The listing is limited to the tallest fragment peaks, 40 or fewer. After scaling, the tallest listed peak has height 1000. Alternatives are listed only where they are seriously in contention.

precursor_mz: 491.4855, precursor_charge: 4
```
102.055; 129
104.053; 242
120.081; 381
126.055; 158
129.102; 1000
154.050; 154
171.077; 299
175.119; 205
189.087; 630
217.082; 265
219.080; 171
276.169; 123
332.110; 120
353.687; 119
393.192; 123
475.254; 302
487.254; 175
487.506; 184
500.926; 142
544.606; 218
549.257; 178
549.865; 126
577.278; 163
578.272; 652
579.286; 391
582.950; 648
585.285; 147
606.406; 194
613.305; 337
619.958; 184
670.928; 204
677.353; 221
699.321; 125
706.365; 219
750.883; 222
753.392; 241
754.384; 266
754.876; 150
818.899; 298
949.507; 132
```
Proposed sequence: SEDMFKKDFEKGQMSR (90%)
Modifications: none
Calculated monoisotopic mass: 1961.8975 Da
Precursor mass error: +7.8 ppm
Bond coverage: 10 of 15
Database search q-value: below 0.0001
Residues the ladder does not order: S1-E2, D8-E10, G12-Q13, M14-S15
Peak assignments:
175.119: y1 +R
393.192: y3 +MS
578.272: y5 +GQ
706.365: y6 +K
353.687: y6++
549.257: y9++ +DFE
613.305: y10++ +K
677.353: y11++ +K
750.883: y12++ +F
500.926: y12+++
544.606: y13+++ +M
582.950: y14+++ +D
217.082: b2 +SE
332.110: b3 +D
189.087: a2
219.080: internal-MS
276.169: internal-FK
102.055: imm(E)
104.053: imm(M)
120.081: imm(F)

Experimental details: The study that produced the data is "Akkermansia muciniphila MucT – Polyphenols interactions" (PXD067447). The biological material was derived from Akkermansia muciniphila ATCC BAA-835. Proteins were proteolysed with trypsin. Precursors were fragmented using HCD; instrument: Orbitrap Exploris 480.